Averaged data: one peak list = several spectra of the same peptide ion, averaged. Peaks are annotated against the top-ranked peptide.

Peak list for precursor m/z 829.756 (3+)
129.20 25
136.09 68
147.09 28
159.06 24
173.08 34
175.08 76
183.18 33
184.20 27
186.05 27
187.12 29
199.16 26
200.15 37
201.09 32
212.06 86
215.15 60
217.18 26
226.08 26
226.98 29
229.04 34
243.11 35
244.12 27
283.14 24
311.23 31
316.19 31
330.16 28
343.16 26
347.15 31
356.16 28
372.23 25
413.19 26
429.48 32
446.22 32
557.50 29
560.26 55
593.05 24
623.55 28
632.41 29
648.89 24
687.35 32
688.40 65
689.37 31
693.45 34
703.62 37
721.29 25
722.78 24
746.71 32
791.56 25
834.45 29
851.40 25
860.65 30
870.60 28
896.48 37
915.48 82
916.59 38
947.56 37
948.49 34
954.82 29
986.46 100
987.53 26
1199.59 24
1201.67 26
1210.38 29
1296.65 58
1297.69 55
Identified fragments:
* 175.08 = y1 +R
* 347.15 = y3 +GD
* 446.22 = y4 +V
* 560.26 = y5 +N
* 688.40 = y6 +Q
* 915.48 = y8 +NL
* 986.46 = y9 +A
* 1199.59 = y11 +NV
* 1296.65 = y12 +P
* 648.89 = y12 2+
* 316.19 = b3 +LSD
* 687.35 = b6 +IEE
* 834.45 = b7 +F
* 947.56 = b8 +I
* 330.16 = y3-NH3
* 173.08 = a2
* 689.37 = y6 M+1
* 916.59 = y8 M+1
* 987.53 = y9 M+1
* 1297.69 = y12 M+1
Possible peptides:
1. LSDIEEFILMPNVANLQNVGDR | 99%
Modified residues: none | Chemical formula: C108H175N29O36S | Intensity explained: 39% | Backbone bonds with an ion: 13 of 21 | Order not shown by the fragments: L1-D3, I4-E6, L9-M10, N12-V13, N15-L16, G20-D21

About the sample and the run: Origin (species): Zea mays. The peptide ions were fragmented by HCD. The fragment scans are low resolution (about ±0.5 m/z).